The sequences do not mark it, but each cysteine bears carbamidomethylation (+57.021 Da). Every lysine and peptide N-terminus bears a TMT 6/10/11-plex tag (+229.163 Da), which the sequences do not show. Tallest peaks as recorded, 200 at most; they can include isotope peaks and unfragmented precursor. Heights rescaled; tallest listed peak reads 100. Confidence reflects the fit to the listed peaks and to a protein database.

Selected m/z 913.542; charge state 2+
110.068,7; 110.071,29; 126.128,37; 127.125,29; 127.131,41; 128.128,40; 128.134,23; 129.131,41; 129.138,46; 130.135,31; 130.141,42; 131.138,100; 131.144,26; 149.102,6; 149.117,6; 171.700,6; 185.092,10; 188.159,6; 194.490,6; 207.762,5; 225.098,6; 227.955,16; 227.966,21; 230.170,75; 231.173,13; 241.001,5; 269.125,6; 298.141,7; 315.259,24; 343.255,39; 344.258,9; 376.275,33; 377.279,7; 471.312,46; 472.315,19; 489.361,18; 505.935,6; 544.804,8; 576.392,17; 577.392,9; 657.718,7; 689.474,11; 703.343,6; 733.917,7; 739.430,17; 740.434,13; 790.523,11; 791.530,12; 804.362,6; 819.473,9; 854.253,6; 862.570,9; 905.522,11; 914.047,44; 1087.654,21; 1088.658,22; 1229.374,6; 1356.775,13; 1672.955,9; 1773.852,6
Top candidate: LQPGNPEATLSLK 0.99
Modifications: only the fixed ones
Chemical formula: C76[13C]8H142N18[15N]2O24
Calculated mass: 1825.0715 Da
Cleavages seen: 8 of 12
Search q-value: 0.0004
Protein match: AP complex subunit beta (AP-1-2beta, Q24253)
Location: 888-900
Taxon: Drosophila melanogaster
Order not shown by the fragments: P3-N5, P6-A8
Fragment matches: y1 = 376.275, y2 = 489.361, y3 = 576.392, y4 = 689.474, y5 = 790.523, y8 = 1087.654, b1 = 343.255, b2 = 471.312, b5 = 739.430, a1 = 315.259, internal-PGN = 269.125, internal-PEA = 298.141, intact tag = 230.170, reporter = 126.128, reporter = 127.125, reporter = 127.131, reporter = 128.128, reporter = 128.134, reporter = 129.131, reporter = 129.138, reporter = 130.135, reporter = 130.141, reporter = 131.138, reporter = 131.144, intact tag isotope = 231.173, b1 isotope = 344.258, y1 isotope = 377.279, b2 isotope = 472.315, y3 isotope = 577.392, b5 isotope = 740.434, y8 isotope = 1088.658

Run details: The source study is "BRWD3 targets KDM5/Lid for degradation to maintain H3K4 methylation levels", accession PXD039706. The biological source of the sample is Drosophila melanogaster. Conditions of this sample: material: embryos; time: 18-24 h after egg laying; extract: anti-HA immunoprecipitation; mixed conditions: BRWD3-HA IP and Oregon-R control IP, 3 replicates each. Enzyme: trypsin. These are HCD spectra acquired on Orbitrap Fusion.